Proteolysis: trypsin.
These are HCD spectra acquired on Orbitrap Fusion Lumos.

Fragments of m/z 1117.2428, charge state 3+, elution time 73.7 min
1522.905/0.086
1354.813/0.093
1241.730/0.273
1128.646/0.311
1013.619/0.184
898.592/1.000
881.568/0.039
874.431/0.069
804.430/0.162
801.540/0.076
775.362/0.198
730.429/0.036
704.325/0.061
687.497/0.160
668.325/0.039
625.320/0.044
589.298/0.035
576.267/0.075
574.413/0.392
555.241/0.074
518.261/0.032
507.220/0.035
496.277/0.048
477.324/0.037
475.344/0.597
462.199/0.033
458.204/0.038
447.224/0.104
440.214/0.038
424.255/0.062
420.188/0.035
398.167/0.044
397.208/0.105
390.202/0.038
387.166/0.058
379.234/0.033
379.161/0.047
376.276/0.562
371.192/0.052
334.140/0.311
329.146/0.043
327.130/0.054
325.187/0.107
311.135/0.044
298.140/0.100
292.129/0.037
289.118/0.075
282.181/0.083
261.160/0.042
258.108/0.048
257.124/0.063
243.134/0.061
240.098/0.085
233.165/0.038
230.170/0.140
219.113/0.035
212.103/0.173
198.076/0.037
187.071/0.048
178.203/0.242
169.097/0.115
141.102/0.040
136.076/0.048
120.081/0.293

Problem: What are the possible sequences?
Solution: DAFLEQAVSYQQFADNPAIIDDPNLVVK(tmt) [0.99]

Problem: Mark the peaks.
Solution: 376.276 is y1+ +K(tmt); 475.344 is y2+ +V; 574.413 is y3+ +V; 687.497 is y4+ +L; 801.540 is y5+ +N; 898.592 is y6+ +P; 1013.619 is y7+ +D; 1128.646 is y8+ +D; 1241.730 is y9+ +I; 1354.813 is y10+ +I; 1522.905 is y12+ +PA; 187.071 is b2+ +DA; 334.140 is b3+ +F; 447.224 is b4+ +L; 576.267 is b5+ +E; 704.325 is b6+ +Q; 775.362 is b7+ +A; 874.431 is b8+ +V; 881.568 is y6-NH3+; 141.102 is PA-CO internal; 169.097 is PA internal; 212.103 is NP internal; 219.113 is AF internal; 233.165 is FL-CO internal; 240.098 is EQ-H2O internal; 243.134 is LE internal; 257.124 is QQ internal; 258.108 is EQ internal; 261.160 is FL internal; 282.181 is PAI internal; 292.129 is YQ internal; 311.135 is EQA-H2O internal; 325.187 is PNL internal; 327.130 is DNP internal; 329.146 is EQA internal; 371.192 is LEQ internal; 379.161 is SYQ internal; 390.202 is FLE internal; 398.167 is ADNP internal; 420.188 is YQQ internal; 424.255 is PNLV internal; 440.214 is DPNL internal; 462.199 is QFAD internal; 507.220 is SYQQ internal; 518.261 is FLEQ internal; 625.320 is PAIIDD internal; 120.081 is immonium F; 136.076 is immonium Y; 230.170 is intact tag

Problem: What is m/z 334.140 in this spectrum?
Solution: The m/z 334.140 peak is b3+, meaning the first 3 residues (DAF), charge 1+.

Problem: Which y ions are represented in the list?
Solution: y1, y2, y3, y4, y5, y6, y7, y8, y9, y10 and y12.

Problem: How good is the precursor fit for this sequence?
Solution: Since the calculated m/z is 1117.2433, the error works out to -0.4 ppm.